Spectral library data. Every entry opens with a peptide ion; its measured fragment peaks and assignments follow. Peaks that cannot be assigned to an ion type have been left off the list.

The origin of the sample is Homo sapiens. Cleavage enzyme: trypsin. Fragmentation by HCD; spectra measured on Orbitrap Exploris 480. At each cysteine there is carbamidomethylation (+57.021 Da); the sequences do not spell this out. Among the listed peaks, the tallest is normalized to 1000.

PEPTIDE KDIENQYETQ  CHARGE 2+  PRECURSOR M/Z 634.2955
130.0497 | 503 (y1-NH3)
136.0755 | 353 (imm Y)
147.0763 | 1000 (y1)
226.0829 | 28 (int(EN-H2O))
226.1178 | 42 (b2-H2O)
230.1135 | 146 (y2-H2O)
231.0974 | 162 (y2-NH3)
243.1088 | 88 (int(NQ))
244.0944 | 32 (int(EN))
244.1291 | 78 (b2)
248.1238 | 734 (y2)
293.1135 | 64 (int(YE))
354.1413 | 32 (int(ENQ-H2O))
357.2150 | 99 (b3)
359.1581 | 52 (y3-H2O)
364.6810 | 34 (b6²⁺)
372.1506 | 37 (int(ENQ))
406.1724 | 43 (int(NQY))
468.2454 | 32 (b4-H2O)
486.2544 | 103 (b4)
522.2137 | 43 (y4-H2O)
535.2159 | 50 (int(ENQY))
583.2697 | 71 (b5-NH3)
600.2910 | 57 (b5)
710.3527 | 33 (b6-H2O)
711.3259 | 137 (b6-NH3)
728.3585 | 251 (b6)
764.3260 | 28 (y6-H2O)
874.3944 | 81 (b7-NH3)
891.4233 | 117 (b7)
992.4699 | 42 (a8)
1003.4360 | 49 (b8-NH3)
1020.4620 | 139 (b8)
1103.4980 | 53 (b9-H2O)
1121.5027 | 40 (b9)
Est. probability: 0.99

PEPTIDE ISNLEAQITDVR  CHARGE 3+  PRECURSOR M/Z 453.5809
173.1290 | 90 (a2)
175.1188 | 165 (y1)
200.1024 | 99 (int(AQ))
201.0867 | 82 (int(EA))
202.0831 | 83 (int(SN))
274.1870 | 1000 (y2)
297.1543 | 67 (b3-H2O)
315.1666 | 220 (b3)
389.2130 | 96 (y3)
400.2547 | 97 (a4)
428.2490 | 81 (b4)
444.2069 | 76 (int(SNLE))
490.2628 | 463 (y4)
557.2851 | 85 (b5)
603.3450 | 411 (y5)
802.4421 | 110 (y7)
Est. probability: 0.99

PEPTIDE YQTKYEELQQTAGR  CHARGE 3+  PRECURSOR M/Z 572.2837
136.0752 | 1000 (imm Y)
158.0917 | 96 (y1-NH3)
175.1182 | 224 (y1)
230.1141 | 56 (int(QT))
230.1484 | 101 (int(TK))
232.1400 | 88 (y2)
242.1487 | 62 (int(LQ))
257.6395 | 49 (y5-H2O²⁺)
275.1013 | 63 (b2-NH3)
292.1274 | 188 (b2)
293.1141 | 67 (int(YE))
303.1759 | 184 (y3)
321.6665 | 118 (y6-H2O²⁺)
404.2235 | 377 (y4)
514.2688 | 128 (y5-H2O)
515.2548 | 206 (y5-NH3)
532.2826 | 636 (y5)
643.3136 | 310 (y6-NH3)
660.3395 | 346 (y6)
902.4609 | 84 (y8)
942.4094 | 222 (b7)
1031.4994 | 73 (y9)
1055.4955 | 62 (b8)
1194.5831 | 120 (y10)
Est. probability: 0.99